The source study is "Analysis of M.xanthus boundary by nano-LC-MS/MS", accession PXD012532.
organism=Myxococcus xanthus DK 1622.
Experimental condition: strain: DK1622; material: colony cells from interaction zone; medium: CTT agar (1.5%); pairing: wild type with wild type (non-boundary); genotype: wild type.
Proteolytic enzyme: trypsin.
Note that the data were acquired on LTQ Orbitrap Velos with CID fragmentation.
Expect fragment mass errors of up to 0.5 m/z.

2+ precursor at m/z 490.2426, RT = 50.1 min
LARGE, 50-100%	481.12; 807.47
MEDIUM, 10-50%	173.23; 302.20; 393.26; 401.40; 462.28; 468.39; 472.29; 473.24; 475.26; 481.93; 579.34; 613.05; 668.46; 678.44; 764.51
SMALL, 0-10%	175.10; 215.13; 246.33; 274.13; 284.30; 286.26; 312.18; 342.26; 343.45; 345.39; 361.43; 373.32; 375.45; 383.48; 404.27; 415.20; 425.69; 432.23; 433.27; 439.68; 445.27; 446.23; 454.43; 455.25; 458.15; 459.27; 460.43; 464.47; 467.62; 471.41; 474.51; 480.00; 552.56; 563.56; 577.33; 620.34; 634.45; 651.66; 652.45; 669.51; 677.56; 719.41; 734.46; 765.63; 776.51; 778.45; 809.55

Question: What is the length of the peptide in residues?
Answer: 9 residues in total.

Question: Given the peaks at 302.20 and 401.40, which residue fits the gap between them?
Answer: Gap: 99.20 | Match: valine (V) | Residue mass: 99.07

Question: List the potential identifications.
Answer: TAEVDAFAR (secure)

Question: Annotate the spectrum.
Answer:
| m/z | ion |
|---|---|
| 481.12 | precursor-18^2 |
| 807.47 | y7 |
| 579.34 | y5 |
| 678.44 | y6 |
| 302.20 | b3 |
| 173.23 | b2 |
| 401.40 | b4 |
| 393.26 | y3 |
| 404.27 | y7^2 |
| 464.47 | y4 |
| 175.10 | y1 |
| 246.33 | y2 |
| 274.13 | a3 |
| 373.32 | a4 |
| 734.46 | b7 |

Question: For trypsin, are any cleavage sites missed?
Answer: No.

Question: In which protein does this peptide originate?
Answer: Lipoprotein (MXAN_1162, Q1DD51), residues 896 to 904.